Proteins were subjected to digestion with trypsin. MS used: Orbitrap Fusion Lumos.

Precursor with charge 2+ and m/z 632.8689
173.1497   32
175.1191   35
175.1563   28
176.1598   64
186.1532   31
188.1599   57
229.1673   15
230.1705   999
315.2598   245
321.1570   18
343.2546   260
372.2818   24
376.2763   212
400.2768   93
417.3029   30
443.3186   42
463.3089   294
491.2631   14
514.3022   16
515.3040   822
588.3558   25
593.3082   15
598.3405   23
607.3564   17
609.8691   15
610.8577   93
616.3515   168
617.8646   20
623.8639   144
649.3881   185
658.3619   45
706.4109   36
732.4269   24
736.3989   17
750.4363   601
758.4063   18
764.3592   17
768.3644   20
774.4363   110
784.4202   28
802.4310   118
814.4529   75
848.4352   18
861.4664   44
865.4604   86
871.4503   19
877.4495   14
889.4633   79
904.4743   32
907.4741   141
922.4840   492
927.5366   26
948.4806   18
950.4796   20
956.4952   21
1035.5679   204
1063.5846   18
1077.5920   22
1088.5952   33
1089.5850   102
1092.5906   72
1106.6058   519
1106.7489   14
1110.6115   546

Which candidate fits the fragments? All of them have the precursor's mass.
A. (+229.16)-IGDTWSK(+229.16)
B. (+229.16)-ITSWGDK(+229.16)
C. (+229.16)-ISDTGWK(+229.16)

A - (+229.16)-IGDTWSK(+229.16).

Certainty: 0.99
Assigned peaks:
230.1705  intact tag
315.2598  a1
343.2546  b1
372.2818  a2
376.2763  y1
400.2768  b2
463.3089  y2
515.3040  b3
588.3558  a4
598.3405  b4-H2O
616.3515  b4
623.8639  prec-H2O^2
649.3881  y3
732.4269  y4-H2O
750.4363  y4
774.4363  a5
784.4202  b5-H2O
802.4310  b5
848.4352  y5-NH3
861.4664  a6
865.4604  y5
871.4503  b6-H2O
889.4633  b6
904.4743  y6-H2O
922.4840  y6